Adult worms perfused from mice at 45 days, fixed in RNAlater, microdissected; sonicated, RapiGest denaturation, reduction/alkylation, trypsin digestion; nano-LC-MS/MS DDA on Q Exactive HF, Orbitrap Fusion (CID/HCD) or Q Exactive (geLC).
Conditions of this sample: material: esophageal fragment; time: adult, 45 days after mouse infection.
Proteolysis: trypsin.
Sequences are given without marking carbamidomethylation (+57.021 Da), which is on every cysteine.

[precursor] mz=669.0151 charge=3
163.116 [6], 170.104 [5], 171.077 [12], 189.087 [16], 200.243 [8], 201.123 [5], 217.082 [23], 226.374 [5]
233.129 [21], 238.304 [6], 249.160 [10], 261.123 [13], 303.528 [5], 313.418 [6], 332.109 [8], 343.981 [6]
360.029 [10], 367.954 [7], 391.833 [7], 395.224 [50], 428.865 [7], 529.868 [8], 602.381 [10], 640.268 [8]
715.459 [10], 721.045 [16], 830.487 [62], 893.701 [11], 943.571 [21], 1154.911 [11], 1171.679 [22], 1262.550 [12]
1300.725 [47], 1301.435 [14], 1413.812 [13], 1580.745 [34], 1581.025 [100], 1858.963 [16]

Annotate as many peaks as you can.
a2 189.087 | b2 217.082 | b3 332.109 | y4 602.381 | y5 715.459 | y6 830.487 | y7 943.571 | y9 1171.679 | y10 1300.725 | y11 1413.812

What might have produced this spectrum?
TDDPYIEDLIDIWLRK
Match confidence: 99%
Alternative assignments: nothing close